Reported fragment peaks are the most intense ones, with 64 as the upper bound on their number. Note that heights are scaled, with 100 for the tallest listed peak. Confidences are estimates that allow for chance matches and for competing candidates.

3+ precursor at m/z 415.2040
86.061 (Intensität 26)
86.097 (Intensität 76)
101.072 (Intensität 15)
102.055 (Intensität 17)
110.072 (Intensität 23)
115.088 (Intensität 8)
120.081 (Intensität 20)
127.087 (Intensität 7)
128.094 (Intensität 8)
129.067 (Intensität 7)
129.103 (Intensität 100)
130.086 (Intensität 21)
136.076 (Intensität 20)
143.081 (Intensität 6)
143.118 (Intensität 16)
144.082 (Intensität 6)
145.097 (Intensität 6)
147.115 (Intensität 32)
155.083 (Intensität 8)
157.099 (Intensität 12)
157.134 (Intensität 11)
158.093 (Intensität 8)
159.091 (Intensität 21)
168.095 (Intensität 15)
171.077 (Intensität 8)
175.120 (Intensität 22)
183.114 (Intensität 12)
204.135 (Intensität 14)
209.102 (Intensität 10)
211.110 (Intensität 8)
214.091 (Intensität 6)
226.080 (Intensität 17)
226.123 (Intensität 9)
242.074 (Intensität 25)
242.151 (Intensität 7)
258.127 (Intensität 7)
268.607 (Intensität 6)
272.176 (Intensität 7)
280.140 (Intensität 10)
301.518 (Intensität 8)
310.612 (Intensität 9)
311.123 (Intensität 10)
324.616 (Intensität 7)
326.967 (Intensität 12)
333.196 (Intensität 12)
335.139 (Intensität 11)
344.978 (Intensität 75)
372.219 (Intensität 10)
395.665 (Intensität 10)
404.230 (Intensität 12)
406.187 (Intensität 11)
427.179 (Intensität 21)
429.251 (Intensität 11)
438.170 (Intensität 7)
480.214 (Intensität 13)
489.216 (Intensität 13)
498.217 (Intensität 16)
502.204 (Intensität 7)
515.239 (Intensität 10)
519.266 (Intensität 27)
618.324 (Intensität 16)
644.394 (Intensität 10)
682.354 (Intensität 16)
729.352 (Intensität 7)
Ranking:
- AHAM[Oxidation]AQVDAWK (0.99)
Mods: oxidation on M4; Theoretical neutral mass: 1242.5815 Da; Mass error: +6.9 ppm; Observed mass: 1242.590 Da; Order not shown by the fragments: A1-H2
Identified fragments:
147.12: y1
333.20: y2
404.23: y3
519.27: y4
618.32: y5
209.10: b2
280.14: b3
427.18: b4
214.09: b4^2+
498.22: b5
129.10: y1-18
130.09: y1-17
729.35: y6-17
480.21: b5-18
101.07: imm. Q
110.07: imm. H
159.09: imm. W

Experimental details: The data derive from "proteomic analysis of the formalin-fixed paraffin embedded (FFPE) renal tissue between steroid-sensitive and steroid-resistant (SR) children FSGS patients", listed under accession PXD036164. Taxon: Homo sapiens. Conditions of this sample: material: kidney biopsy, formalin-fixed paraffin-embedded; clinical group: focal segmental glomerulosclerosis (children). Proteins were proteolysed with trypsin. The mass spectrometer used was Q Exactive HF, with HCD as the fragmentation method.